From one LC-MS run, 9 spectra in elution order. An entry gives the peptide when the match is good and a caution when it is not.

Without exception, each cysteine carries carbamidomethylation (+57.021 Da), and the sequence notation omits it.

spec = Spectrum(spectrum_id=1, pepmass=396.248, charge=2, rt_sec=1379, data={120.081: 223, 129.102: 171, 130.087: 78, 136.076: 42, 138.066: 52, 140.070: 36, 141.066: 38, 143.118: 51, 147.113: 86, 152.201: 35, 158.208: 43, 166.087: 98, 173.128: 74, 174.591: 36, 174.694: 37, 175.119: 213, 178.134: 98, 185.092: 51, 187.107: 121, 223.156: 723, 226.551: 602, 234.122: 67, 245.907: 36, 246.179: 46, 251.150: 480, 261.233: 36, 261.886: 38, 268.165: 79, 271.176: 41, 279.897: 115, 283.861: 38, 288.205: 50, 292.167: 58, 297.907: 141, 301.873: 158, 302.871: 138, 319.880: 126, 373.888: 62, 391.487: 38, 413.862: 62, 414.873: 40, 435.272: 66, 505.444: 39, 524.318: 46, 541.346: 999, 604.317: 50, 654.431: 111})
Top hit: HLPGLVR
Probability correct: 0.65
Also possible: something else, probability 0.35
Ion assignments: y_1 at 175.119 | a_2 at 223.156 | b_2 at 251.150 | int(LPG) at 268.165 | y_5++ at 271.176 | y_5-NH3 at 524.318 | y_5 at 541.346 | y_6 at 654.431

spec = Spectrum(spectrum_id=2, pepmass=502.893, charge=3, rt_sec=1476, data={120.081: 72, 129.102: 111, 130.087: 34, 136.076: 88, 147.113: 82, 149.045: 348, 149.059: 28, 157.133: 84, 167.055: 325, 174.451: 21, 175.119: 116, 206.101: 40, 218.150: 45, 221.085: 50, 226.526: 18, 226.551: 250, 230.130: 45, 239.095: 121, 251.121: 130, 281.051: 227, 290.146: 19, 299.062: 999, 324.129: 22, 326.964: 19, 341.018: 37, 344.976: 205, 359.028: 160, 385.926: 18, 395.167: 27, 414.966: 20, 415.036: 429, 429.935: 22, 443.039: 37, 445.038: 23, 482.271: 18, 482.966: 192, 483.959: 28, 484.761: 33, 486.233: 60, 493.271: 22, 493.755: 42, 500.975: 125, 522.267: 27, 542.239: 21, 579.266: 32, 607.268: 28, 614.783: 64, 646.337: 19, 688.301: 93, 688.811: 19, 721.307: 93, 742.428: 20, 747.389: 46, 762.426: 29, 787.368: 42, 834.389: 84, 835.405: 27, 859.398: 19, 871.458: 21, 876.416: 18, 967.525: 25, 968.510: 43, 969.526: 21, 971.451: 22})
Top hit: MFAGEHINTSEDR
Probability correct: 0.90
Residues whose order the peaks leave open: M1-F2, G4-E5, T9-E11
Ion assignments: immonium F at 120.081 | y_1 at 175.119 | a_2 at 251.121 | y_2 at 290.146 | y_8++ at 486.233 | y_9-NH3++ at 542.239 | y_10++ at 579.266 | y_5 at 607.268 | y_11++ at 614.783 | y_6 at 721.307 | y_7 at 834.389 | y_8 at 971.451

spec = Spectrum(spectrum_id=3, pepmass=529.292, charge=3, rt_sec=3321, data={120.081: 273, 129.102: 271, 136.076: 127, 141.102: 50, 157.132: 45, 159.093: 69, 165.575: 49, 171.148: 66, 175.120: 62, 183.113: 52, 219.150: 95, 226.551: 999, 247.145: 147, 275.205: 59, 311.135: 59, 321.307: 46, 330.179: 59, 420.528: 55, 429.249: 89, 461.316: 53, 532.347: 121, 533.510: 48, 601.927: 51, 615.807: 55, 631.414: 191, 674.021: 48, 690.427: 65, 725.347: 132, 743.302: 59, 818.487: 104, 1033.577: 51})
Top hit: LPDAGVGDMVVASVKK
Probability correct: 0.90
Residues whose order the peaks leave open: L1-V6, G7-D8, M9-V10, S13-V14
Ion assignments: y_1-H2O at 129.102 | y_2 at 275.205 | y_4 at 461.316 | y_5 at 532.347 | y_6 at 631.414 | b_8 at 725.347 | y_10 at 1033.577

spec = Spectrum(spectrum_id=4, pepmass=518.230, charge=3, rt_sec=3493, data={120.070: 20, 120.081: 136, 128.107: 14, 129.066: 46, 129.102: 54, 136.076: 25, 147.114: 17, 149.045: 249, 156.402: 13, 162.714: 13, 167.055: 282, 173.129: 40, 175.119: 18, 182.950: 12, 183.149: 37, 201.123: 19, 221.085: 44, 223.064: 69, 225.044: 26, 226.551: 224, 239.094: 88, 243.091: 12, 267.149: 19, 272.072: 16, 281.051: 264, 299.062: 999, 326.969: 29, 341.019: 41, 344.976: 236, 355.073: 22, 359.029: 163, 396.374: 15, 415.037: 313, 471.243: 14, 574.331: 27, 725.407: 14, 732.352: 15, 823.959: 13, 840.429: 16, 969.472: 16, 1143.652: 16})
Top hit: ECFFEDLHVNDK
Probability correct: 0.90
Residues whose order the peaks leave open: E1-F4, L7-D11
Ion assignments: immonium F at 120.081 | y_1-H2O at 129.102 | y_1 at 147.114 | b_2-H2O at 272.072 | y_6 at 725.407 | y_7 at 840.429 | y_8 at 969.472

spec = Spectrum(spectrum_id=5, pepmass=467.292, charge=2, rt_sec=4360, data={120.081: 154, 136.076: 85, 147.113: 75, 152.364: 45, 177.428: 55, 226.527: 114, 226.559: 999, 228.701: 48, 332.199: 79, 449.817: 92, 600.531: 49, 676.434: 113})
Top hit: SGLFALVVK
Probability correct: 0.90
Residues whose order the peaks leave open: S1-L3, F4-V8
Ion assignments: immonium F at 120.081 | y_1 at 147.113 | y_6 at 676.434

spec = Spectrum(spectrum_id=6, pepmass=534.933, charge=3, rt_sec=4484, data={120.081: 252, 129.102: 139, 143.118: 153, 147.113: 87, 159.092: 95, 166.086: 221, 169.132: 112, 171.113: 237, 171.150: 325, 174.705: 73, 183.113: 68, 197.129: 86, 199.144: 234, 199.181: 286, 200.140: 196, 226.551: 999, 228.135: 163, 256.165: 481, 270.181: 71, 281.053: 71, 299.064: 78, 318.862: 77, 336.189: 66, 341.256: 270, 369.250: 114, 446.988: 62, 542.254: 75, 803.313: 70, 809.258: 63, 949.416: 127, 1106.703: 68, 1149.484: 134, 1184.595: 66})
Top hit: LLNLAEFMEHEEK
Probability correct: 0.90
Residues whose order the peaks leave open: L1-L4, A5-E6, F7-E9, H10-E12
Ion assignments: immonium F at 120.081 | y_1-H2O at 129.102 | y_1 at 147.113 | a_2 at 199.181 | y_4 at 542.254 | y_7 at 949.416 | y_9 at 1149.484

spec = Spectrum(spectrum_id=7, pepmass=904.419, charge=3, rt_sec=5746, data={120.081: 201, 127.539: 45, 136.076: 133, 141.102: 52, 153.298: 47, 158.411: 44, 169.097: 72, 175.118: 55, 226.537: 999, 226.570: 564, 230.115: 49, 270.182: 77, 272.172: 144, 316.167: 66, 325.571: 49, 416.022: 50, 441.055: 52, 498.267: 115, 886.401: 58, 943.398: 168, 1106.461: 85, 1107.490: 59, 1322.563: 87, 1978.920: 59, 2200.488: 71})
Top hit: TQELADLGVPAFFSEYGCNNPEPR
Probability correct: 0.90
Source protein: 1,3-beta-glucanosyltransferase (FOMPIDRAFT_1054649, S8DNE0) | Protein positions: 247-270 | Residues whose order the peaks leave open: T1-Q2, E3-F13, S14-E15, C18-N20, P21-E22
Ion assignments: immonium F at 120.081 | immonium Y at 136.076 | y_1 at 175.118 | b_2 at 230.115 | int(LGV) at 270.182 | y_2 at 272.172 | int(PAF) at 316.167 | y_4 at 498.267 | y_7 at 886.401 | y_8 at 943.398 | y_9 at 1106.461 | y_11 at 1322.563

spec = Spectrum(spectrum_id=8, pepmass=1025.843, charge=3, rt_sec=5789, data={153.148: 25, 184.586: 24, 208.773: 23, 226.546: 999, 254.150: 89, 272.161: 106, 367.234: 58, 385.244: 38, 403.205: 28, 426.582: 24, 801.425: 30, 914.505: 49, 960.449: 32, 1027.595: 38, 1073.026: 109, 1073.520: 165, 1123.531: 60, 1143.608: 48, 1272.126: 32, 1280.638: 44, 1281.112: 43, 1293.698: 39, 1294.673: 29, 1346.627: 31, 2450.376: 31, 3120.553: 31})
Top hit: GLTLMGGTVTPEEFDSFHELILNQEAAR
Probability correct: 0.90
Source protein: Cytochrome b5 heme-binding domain-containing protein (FOMPIDRAFT_1059777, S8FIT0) | Protein positions: 178-205 | Residues whose order the peaks leave open: G1-T3, G6-V9, P11-F17, L22-R28
Ion assignments: b_3-H2O at 254.150 | b_3 at 272.161 | b_4-H2O at 367.234 | b_4 at 385.244 | int(TLMG) at 403.205 | y_7 at 801.425 | y_8 at 914.505 | b_18++ at 960.449 | y_9 at 1027.595 | y_18++ at 1073.026 | y_18++ iso1 at 1073.520 | y_19++ at 1123.531 | y_23-NH3++ at 1272.126 | y_23++ at 1280.638 | y_11 at 1293.698

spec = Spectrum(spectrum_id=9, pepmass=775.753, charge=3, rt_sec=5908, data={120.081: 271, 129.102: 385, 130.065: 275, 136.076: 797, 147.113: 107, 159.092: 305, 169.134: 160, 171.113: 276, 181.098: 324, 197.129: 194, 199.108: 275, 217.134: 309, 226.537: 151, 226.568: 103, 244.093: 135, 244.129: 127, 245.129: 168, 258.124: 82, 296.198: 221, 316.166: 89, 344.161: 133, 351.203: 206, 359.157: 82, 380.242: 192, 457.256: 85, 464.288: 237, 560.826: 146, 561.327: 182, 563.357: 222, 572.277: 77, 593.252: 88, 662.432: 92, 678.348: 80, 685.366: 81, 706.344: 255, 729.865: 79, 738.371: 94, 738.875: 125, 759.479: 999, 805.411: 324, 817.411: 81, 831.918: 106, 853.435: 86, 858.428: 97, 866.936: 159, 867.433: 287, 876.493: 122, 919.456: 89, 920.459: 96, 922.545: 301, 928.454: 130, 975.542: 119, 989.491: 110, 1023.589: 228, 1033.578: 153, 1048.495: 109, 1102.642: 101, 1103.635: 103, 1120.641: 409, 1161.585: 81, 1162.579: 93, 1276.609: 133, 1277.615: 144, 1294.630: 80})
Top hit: NEEILAINQDPIVGLSISPFR
Probability correct: 0.60
Also possible: KDVTLLTIAHRLQTIMDNDK, probability 0.05; something else, probability 0.35
Different peptides fit this precursor.
Ion assignments for the leading candidate: immonium F at 120.081 | b_2 at 244.093 | y_4-NH3++ at 245.129 | y_8 at 876.493

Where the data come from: Sample source (organism): Fomitopsis pinicola. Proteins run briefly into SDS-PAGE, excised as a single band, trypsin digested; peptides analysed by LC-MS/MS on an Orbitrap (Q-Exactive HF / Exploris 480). Protein cleavage by trypsin. Spectrometer: Orbitrap Exploris 480.